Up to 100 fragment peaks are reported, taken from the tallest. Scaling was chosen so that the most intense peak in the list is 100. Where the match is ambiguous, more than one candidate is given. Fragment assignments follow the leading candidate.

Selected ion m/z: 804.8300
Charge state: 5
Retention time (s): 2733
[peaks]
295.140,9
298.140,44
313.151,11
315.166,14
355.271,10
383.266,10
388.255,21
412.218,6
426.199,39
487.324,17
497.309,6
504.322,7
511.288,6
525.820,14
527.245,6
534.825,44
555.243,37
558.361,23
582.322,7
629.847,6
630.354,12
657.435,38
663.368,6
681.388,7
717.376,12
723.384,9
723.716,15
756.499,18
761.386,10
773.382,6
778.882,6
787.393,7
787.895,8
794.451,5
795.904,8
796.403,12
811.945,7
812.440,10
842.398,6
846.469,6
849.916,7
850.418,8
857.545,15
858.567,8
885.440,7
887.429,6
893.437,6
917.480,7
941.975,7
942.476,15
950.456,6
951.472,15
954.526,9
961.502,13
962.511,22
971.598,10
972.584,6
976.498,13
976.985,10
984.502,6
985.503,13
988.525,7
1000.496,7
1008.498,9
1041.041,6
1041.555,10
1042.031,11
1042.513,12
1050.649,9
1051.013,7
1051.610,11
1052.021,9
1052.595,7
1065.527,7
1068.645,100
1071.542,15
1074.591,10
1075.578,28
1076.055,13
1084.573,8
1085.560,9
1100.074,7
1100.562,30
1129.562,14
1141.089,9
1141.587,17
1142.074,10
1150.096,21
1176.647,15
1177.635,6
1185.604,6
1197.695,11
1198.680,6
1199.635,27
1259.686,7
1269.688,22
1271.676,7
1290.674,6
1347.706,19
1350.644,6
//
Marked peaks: y10 1068.645; y10++ 534.825; internal PAE 298.140; internal PAEQ 426.199; y6 657.435; internal PAEQE 555.243; b20-H2O++ 1075.578; b22++ 1199.635; y5 558.361; b12 1269.688; b21++ 1150.096; y3 388.255; y7 756.499; b21-NH3++ 1141.587; y4 487.324; y8 857.545; b20+++ M+1 723.716; internal GEK 315.166; y10-H2O++ 525.820; y18-H2O++ 961.502; b20-NH3++ 1076.055; y11 1197.695; internal PNT 313.151; y10-NH3 1051.610; a4 355.271; b4 383.266; y9 971.598; y15++ M+1 812.440; b21-H2O++ 1141.089; b20+++ 723.384; y10-H2O 1050.649; internal PNT-H2O 295.140; b20++ 1084.573; internal PNTVVA 582.322; y15++ 811.945; b18++ 984.502; b5 497.309; internal PNTV 412.218; b19++ 1041.041; internal PVGEK 511.288; y12++ 663.368
Possible peptides:
#1 VVAINPVGEKFDPHQHQAISMVPAEQEPNTVVAVLQK | 99%
Modified residues: none
Error: +4.9 ppm
Share of listed intensity explained: 58%
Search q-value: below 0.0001
Observed mass: 4019.114 Da

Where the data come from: The sample material stems from Burkholderia sp. H5.7(2011). The sample: strain: SRS-46; genome: SAMN08567954; material: cells; treatment: untreated (no uranium); dose: 0 µM uranium; time: 1 day; medium: 4 M medium with 0.04% yeast extract. Proteolysis was carried out with trypsin. Tandem mass spectra were obtained on Q Exactive.